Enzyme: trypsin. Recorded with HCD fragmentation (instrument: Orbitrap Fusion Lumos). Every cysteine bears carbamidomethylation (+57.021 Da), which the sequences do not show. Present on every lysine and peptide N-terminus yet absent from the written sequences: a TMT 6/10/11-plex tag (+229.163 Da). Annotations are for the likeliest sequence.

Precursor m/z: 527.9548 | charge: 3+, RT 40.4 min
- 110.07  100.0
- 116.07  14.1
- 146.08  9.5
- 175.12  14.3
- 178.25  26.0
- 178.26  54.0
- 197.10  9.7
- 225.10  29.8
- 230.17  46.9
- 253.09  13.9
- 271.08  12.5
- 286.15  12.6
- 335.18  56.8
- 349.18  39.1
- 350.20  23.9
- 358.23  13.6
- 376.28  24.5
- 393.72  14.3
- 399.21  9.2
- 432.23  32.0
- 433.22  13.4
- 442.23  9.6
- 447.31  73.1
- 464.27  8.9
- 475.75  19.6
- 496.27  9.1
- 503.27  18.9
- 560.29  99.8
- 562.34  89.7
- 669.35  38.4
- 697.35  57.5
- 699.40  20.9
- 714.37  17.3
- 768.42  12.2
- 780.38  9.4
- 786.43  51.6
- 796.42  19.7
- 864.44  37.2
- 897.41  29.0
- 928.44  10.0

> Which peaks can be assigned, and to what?
immonium H at 110.07, b4 at 560.29, y3 at 562.34, y2 at 447.31, b5 at 697.35, y5 at 786.43, intact tag at 230.17, b5++ at 349.18, a5 at 669.35, b2 at 432.23, internal SH at 225.10, y1 at 376.28, y4++ at 350.20, y4 at 699.40, b6 at 796.42, b3 at 503.27, y5++ at 393.72, internal HD at 253.09, b7-H2O++ at 433.22, y5-H2O at 768.42, internal SH-CO at 197.10, b7++ at 442.23

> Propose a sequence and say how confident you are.
SDAGHVSHDAK, almost certain